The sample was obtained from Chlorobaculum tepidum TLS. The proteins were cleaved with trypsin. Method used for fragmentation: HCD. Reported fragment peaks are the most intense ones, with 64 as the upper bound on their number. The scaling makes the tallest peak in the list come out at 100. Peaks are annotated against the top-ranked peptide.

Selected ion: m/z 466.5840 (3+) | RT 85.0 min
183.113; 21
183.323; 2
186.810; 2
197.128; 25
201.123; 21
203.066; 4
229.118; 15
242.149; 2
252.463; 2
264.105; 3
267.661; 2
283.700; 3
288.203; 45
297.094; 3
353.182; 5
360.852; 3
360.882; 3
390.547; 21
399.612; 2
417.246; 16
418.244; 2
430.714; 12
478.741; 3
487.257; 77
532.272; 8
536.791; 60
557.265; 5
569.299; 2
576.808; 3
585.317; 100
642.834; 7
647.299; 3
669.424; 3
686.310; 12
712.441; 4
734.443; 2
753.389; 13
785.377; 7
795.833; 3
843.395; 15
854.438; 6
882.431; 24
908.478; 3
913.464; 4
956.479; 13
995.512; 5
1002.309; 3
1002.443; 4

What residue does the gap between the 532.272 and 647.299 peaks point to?
That is a gap of 115.027, so it matches aspartate (D) (residue mass 115.027).

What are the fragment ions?
197.128 -> int. PV, 201.123 -> a_2, 229.118 -> b_2, 288.203 -> y_2, 390.547 -> y_10^3, 417.246 -> y_3, 430.714 -> y_7^2, 478.741 -> y_8-NH3^2, 487.257 -> y_8^2, 532.272 -> y_4, 536.791 -> y_9^2, 576.808 -> y_10-NH3^2, 585.317 -> y_10^2, 642.834 -> y_11^2, 647.299 -> y_5, 843.395 -> y_7-NH3, 956.479 -> y_8-NH3

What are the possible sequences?
LDPVIGRDDEIR
Certainty: 0.99